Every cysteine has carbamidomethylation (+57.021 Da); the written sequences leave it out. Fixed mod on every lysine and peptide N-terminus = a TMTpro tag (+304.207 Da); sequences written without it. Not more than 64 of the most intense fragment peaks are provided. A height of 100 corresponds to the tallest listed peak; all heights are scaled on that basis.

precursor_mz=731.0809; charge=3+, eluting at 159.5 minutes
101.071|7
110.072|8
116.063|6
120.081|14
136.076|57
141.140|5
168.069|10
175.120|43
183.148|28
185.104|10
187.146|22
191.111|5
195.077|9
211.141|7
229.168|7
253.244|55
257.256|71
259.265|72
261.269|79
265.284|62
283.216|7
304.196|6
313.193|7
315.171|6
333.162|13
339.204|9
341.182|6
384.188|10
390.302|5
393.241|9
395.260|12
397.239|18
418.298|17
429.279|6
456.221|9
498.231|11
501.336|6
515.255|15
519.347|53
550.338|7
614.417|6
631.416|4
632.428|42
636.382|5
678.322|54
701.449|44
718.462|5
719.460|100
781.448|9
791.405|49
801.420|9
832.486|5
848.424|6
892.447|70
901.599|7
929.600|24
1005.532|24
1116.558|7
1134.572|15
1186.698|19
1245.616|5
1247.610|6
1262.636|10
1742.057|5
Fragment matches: 175.120 (y1) | 515.255 (y4) | 678.322 (y5) | 791.405 (y6) | 892.447 (y7) | 1005.532 (y8) | 1134.572 (y9) | 1262.636 (y10) | 418.298 (b1) | 519.347 (b2) | 632.428 (b3) | 719.460 (b4) | 929.600 (b6) | 1186.698 (b8) | 384.188 (y3-NH3) | 498.231 (y4-NH3) | 1116.558 (y9-H2O) | 1245.616 (y10-NH3) | 501.336 (b2-H2O) | 614.417 (b3-H2O) | 701.449 (b4-H2O) | 390.302 (a1) | 901.599 (a6) | 339.204 (PLQ internal) | 101.071 (immonium Q) | 136.076 (immonium Y)
First choice: ITISPLQELTLYNPER [confident]
Modified residues: only the fixed ones | Chemical formula: C93[13C]7H164N22[15N]2O30 | Error: -0.5 ppm | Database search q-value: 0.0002 | Order taken from the database: P5-L6, N13-E15

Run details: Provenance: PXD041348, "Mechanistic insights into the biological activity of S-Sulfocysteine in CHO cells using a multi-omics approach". The biological source of the sample is Cricetulus griseus. Experimental condition: run type: fraction series; strain: CHO-K1 GS; material: cells; extract: tryptic peptides, high pH reversed-phase fraction; fraction: fraction 3. Peptides were produced with trypsin as the protease. The instrument in this experiment was timsTOF Pro.